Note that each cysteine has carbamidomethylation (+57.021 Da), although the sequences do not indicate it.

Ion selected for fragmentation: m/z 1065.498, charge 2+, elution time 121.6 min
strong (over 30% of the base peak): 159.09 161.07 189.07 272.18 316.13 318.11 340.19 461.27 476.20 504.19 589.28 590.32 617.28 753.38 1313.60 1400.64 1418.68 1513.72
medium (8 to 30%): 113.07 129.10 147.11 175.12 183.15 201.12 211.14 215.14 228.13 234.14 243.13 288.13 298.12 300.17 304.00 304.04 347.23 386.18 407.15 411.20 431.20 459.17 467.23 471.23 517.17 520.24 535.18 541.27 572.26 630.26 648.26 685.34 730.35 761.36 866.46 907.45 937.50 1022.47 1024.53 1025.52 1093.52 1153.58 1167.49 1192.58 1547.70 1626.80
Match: GMEWILSCESAIYENLSK
Assignment confidence: secure
Alternative assignments: none found
PTMs: only the fixed ones
Bonds covered: 16 of 17
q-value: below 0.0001
Observed mass: 2128.981 Da
Residues whose order the peaks leave open: G1-M2
Peak assignments: y1+ 147.11, y2+ 234.14, y3+ 347.23, y4+ 461.27, y5+ 590.32, y6+ 753.38, y7+ 866.46, y8+ 937.50, y9+ 1024.53, y10+ 1153.58, y11+ 1313.60, y12+ 1400.64, y13+ 1513.72, y14+ 1626.80, b2+ 189.07, b3+ 318.11, b4+ 504.19, b5+ 617.28, y1-H2O+ 129.10, a2+ 161.07, a4+ 476.20, a5+ 589.28, LS internal 201.12, NL internal 228.13, WI-CO internal 272.18, EW-CO internal 288.13, EW-H2O internal 298.12, WI internal 300.17, EW internal 316.13, YEN internal 407.15, IYEN internal 520.24, immonium W 159.09
Likely also present: LEMPIEPEVADEVFELDR (2+), giving y1+ 175.12, b2+ 243.13, b4+ 471.23, y7+ 907.45, y9+ 1093.52, y10+ 1192.58, y12+ 1418.68

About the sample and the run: Sample: Helicobacter cinaedi CCUG 18818 = ATCC BAA-847. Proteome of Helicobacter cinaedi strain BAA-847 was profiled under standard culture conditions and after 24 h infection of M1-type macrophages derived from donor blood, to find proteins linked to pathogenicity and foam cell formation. Experimental condition: strain: ATCC BAA-847. Protein digestion was performed with trypsin. Note that the instrument was Q Exactive HF.